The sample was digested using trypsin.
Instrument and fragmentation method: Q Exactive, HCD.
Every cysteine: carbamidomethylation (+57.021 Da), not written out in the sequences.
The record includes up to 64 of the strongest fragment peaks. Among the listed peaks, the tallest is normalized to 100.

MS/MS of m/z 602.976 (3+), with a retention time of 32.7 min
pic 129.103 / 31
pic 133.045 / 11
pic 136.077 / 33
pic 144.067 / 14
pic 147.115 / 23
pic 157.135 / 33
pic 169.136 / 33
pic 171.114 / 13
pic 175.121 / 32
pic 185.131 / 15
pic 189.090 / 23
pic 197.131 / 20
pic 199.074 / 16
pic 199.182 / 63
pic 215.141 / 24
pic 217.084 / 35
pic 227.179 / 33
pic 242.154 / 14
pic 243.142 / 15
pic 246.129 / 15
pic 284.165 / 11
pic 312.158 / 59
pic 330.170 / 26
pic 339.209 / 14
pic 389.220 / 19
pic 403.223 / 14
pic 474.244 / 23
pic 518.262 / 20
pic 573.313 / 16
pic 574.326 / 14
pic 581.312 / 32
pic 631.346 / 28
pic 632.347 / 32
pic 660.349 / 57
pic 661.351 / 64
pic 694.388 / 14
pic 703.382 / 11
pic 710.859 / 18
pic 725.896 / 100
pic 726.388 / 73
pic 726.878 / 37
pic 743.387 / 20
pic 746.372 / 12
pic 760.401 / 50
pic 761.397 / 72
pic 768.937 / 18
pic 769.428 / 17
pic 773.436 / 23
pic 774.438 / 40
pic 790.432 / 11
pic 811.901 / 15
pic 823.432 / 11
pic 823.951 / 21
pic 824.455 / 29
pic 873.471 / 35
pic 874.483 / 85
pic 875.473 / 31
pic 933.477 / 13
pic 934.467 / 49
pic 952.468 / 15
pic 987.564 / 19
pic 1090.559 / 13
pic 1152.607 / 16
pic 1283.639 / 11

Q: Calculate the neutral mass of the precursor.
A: Neutral mass = 3 × (m/z − 1.00728) = 1805.906 Da.

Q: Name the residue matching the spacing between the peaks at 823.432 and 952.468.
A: For a gap of 129.036, the match is glutamate (E), with residue mass 129.043.

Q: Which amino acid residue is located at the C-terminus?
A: R (arginine).

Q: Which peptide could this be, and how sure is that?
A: {"AIMAHMTVEEIYKDR": 0.99}

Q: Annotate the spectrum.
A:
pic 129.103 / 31 [none]
pic 133.045 / 11 [none]
pic 136.077 / 33 [immonium Y]
pic 144.067 / 14 [none]
pic 147.115 / 23 [none]
pic 157.135 / 33 [a2]
pic 169.136 / 33 [none]
pic 171.114 / 13 [none]
pic 175.121 / 32 [y1]
pic 185.131 / 15 [b2]
pic 189.090 / 23 [none]
pic 197.131 / 20 [none]
pic 199.074 / 16 [none]
pic 199.182 / 63 [none]
pic 215.141 / 24 [none]
pic 217.084 / 35 [none]
pic 227.179 / 33 [none]
pic 242.154 / 14 [none]
pic 243.142 / 15 [none]
pic 246.129 / 15 [none]
pic 284.165 / 11 [none]
pic 312.158 / 59 [none]
pic 330.170 / 26 [none]
pic 339.209 / 14 [none]
pic 389.220 / 19 [none]
pic 403.223 / 14 [y6-18(2+)]
pic 474.244 / 23 [none]
pic 518.262 / 20 [none]
pic 573.313 / 16 [none]
pic 574.326 / 14 [none]
pic 581.312 / 32 [y4]
pic 631.346 / 28 [none]
pic 632.347 / 32 [none]
pic 660.349 / 57 [none]
pic 661.351 / 64 [none]
pic 694.388 / 14 [y5]
pic 703.382 / 11 [none]
pic 710.859 / 18 [y11(2+)]
pic 725.896 / 100 [none]
pic 726.388 / 73 [none]
pic 726.878 / 37 [none]
pic 743.387 / 20 [none]
pic 746.372 / 12 [y12(2+)]
pic 760.401 / 50 [none]
pic 761.397 / 72 [none]
pic 768.937 / 18 [none]
pic 769.428 / 17 [none]
pic 773.436 / 23 [none]
pic 774.438 / 40 [none]
pic 790.432 / 11 [none]
pic 811.901 / 15 [y13(2+)]
pic 823.432 / 11 [y6]
pic 823.951 / 21 [none]
pic 824.455 / 29 [none]
pic 873.471 / 35 [none]
pic 874.483 / 85 [none]
pic 875.473 / 31 [none]
pic 933.477 / 13 [none]
pic 934.467 / 49 [y7-18]
pic 952.468 / 15 [y7]
pic 987.564 / 19 [none]
pic 1090.559 / 13 [none]
pic 1152.607 / 16 [y9]
pic 1283.639 / 11 [y10]

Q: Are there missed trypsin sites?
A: 1, on the C-terminal side of K13.

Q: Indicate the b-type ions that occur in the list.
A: b2.

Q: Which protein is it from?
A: Flotillin-1 (FLOT1, O75955), residues 110 to 124.